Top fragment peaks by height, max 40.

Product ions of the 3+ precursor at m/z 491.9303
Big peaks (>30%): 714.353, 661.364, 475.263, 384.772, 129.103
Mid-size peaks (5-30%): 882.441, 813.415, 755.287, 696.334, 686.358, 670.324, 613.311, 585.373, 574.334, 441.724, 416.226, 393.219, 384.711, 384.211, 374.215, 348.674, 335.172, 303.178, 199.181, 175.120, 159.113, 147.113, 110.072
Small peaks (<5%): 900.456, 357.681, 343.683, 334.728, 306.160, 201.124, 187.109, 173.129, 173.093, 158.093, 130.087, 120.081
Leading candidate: VGREGNTVSVTAAGR, 99%
Elemental formula: C59H104N22O22
Theoretical neutral mass: 1472.7696 Da
Precursor mass error: -0.3 ppm
Explained intensity: 57%
Backbone bonds with an ion: 8 of 14
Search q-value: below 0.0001
From protein: Uncharacterized protein (Esi_0009_0011, D8LTK7)
Location: 437-451
Organism: Ectocarpus siliculosus
Neutral mass: 1472.769 Da
Residues the ladder does not order: V1-N6, A13-G14
Identified fragments:
- a2, 129.103
- y1-NH3, 158.093
- internal VS-CO, 159.113
- internal TA, 173.093
- internal TV-CO, 173.129
- y1, 175.120
- internal VS, 187.109
- internal TV, 201.124
- y3, 303.178
- b7-H2O 2+, 348.674
- b7 2+, 357.681
- y4, 374.215
- b9-H2O 2+, 441.724
- y5, 475.263
- y6, 574.334
- b6, 613.311
- y7, 661.364
- a7, 686.358
- b7, 714.353
- b9-H2O, 882.441
- b9, 900.456

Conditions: Organism: Ectocarpus siliculosus. Conditions of this sample: strain: Ec32; material: histones from isolated nuclei; extract: acid-extracted histones, SDS-PAGE gel band, protease digest. Peptides were generated by digestion with trypsin. MS2 spectra: HCD, acquired on Q Exactive HF-X.